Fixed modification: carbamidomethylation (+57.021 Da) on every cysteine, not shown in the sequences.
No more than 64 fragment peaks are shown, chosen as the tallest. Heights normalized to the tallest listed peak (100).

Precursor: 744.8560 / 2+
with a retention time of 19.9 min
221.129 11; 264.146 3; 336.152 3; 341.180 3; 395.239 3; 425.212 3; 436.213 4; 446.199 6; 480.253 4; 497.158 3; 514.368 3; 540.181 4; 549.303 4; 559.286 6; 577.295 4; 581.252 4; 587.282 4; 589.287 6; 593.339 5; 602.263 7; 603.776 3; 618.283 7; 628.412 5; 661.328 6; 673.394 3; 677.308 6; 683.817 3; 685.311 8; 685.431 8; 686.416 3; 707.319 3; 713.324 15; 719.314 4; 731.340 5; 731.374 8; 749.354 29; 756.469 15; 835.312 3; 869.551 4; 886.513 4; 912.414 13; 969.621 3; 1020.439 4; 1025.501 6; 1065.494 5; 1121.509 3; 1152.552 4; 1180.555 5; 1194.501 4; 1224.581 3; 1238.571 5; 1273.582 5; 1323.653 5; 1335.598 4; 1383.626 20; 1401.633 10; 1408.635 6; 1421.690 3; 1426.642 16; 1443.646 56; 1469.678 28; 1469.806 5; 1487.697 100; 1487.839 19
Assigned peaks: y(6) 749.354; y(7) 912.414; y(8) 1025.501; b(3) 336.152; b(6) 577.295; y(6)-18 731.340; b(5)-18 446.199; b(6)-18 559.286; a(2) 221.129; a(6) 549.303
Assignment: TFSGALYGTWTER - 0.80

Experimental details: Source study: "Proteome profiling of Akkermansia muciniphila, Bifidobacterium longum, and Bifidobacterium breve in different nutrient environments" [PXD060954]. In terms of species, the sample is from Akkermansia muciniphila ATCC BAA-835. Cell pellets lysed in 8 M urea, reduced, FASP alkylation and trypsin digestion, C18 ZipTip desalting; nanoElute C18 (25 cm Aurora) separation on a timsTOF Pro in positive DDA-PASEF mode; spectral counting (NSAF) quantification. Recorded for this sample: strain: ATCC BAA-835; treatment: monoculture; medium: BHI base medium; material: cell pellet; time: 24 h. Enzymatic digestion was performed using trypsin. Acquisition was done on timsTOF Pro.